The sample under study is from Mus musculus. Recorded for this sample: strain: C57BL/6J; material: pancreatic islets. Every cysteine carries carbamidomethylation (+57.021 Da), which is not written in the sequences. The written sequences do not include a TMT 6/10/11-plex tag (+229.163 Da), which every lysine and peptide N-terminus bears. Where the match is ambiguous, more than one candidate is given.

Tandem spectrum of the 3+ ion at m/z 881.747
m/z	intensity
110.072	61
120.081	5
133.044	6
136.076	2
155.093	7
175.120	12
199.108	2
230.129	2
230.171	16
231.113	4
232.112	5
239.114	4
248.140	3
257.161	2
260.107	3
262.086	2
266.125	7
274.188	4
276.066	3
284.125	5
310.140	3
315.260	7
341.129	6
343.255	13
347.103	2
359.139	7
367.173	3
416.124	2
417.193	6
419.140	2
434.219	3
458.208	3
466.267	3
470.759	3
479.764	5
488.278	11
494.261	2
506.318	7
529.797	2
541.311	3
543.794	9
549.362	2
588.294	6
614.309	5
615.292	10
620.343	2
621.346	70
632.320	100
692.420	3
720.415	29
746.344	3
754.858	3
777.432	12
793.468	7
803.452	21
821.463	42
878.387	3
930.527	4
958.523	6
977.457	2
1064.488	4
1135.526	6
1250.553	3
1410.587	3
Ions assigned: 175.120 is y1 | 274.188 is y2 | 434.219 is y3 | 632.320 is y5 | 878.387 is y7 | 977.457 is y8 | 1064.488 is y9 | 1135.526 is y10 | 1250.553 is y11 | 1410.587 is y12 | 343.255 is b1 | 506.318 is b2 | 621.346 is b3 | 720.415 is b4 | 821.463 is b5 | 958.523 is b6 | 479.764 is b6^2+ | 543.794 is b7^2+ | 754.858 is b10^2+ | 257.161 is y2-NH3 | 417.193 is y3-NH3 | 614.309 is y5-H2O | 615.292 is y5-NH3 | 803.452 is b5-H2O | 470.759 is b6-H2O^2+ | 746.344 is b10-NH3^2+ | 315.260 is a1 | 692.420 is a4 | 793.468 is a5 | 930.527 is a6 | 199.108 is int PT | 231.113 is int VM | 232.112 is int CV-CO | 239.114 is int TH | 260.107 is int CV | 262.086 is int TC | 266.125 is int HQ | 276.066 is int CN(deam) | 341.129 is int PTC-H2O | 347.103 is int CN(deam)A | 359.139 is int PTC | 367.173 is int THQ | 458.208 is int PTCV | 110.072 is immonium H | 120.081 is immonium F | 133.044 is immonium C(cam) | 136.076 is immonium Y | 230.171 is intact tag
Best hit: LYN(deam)VTHQFCN(deam)ASVMDPTCVR, near certain
Modified residues: deamidation on N3 and deamidation on N10
Elemental formula: C110[13C]4H176N29[15N]O36S3
Calculated mass: 2642.2130 Da
Intensity explained: 89%
Cleavages seen: 17 of 19
Protein match: NPC intracellular cholesterol transporter 1 (Npc1, O35604)
Protein's organism: Mus musculus
Residues the ladder does not order: M14-D15, P16-T17